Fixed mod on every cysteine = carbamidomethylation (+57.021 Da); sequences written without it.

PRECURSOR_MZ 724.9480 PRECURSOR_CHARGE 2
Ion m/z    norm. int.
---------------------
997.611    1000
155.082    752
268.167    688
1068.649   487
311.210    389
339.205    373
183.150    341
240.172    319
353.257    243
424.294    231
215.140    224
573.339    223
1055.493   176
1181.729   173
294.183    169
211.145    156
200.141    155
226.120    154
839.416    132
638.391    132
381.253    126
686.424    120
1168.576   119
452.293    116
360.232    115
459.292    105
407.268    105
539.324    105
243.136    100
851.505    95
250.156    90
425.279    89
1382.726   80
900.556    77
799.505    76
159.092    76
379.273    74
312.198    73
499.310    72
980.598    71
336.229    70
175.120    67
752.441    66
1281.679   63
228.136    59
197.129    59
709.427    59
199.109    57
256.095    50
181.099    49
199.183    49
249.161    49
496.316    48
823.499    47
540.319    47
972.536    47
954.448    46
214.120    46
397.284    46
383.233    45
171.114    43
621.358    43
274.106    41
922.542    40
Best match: GPIIAPTLINVNVK [very strong, 99%]
Mods: none
Chemical formula: C67H117N17O18
Precursor mass error: +3.6 ppm
Bond coverage: 9 of 13
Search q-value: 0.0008
Source protein: Endothelial-monocyte activating polypeptide II (692809, Q2F6A4)
Location: 286-299
Species: Bombyx mori
Observed mass: 1447.881 Da
Stretches of unproven order: G1-P2, V11-K14
Identified fragments:
b2	155.082
int(PT-28)	171.114
int(PT-18)	181.099
int(PI-28)	183.150
int(TL-18)	197.129
int(PT)	199.109
int(IN-28)	200.141
int(PI)	211.145
int(NV)	214.120
int(TL)	215.140
int(IN)	228.136
a3	240.172
b3-18	250.156
b3	268.167
a4	353.257
b4	381.253
int(IAPT)	383.233
a5	424.294
int(PTLI)	425.279
b5	452.293
y4	459.292
y9^2+	499.310
int(PTLIN)	539.324
y5	573.339
int(PTLINV)	638.391
y6	686.424
y7	799.505
y8	900.556
y9	997.611
y10	1068.649
y11	1181.729
Likely interfering peptide: LEGSELYTLITDHNELGGGR/3 at m/z 725.37, with y1 175.120, b2 243.136, y8 839.416, y9 954.448, y10 1055.493, y11 1168.576

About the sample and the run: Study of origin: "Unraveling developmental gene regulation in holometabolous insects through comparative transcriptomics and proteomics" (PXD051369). The origin of the sample is Bombyx mori. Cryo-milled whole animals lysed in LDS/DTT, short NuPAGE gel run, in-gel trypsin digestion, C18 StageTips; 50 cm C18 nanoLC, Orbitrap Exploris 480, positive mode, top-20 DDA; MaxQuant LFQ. Experimental condition: material: whole animal; time: egg, freshly laid (white); stage: egg. The digestion used trypsin. The instrument was Orbitrap Exploris 480, and the fragmentation method was HCD.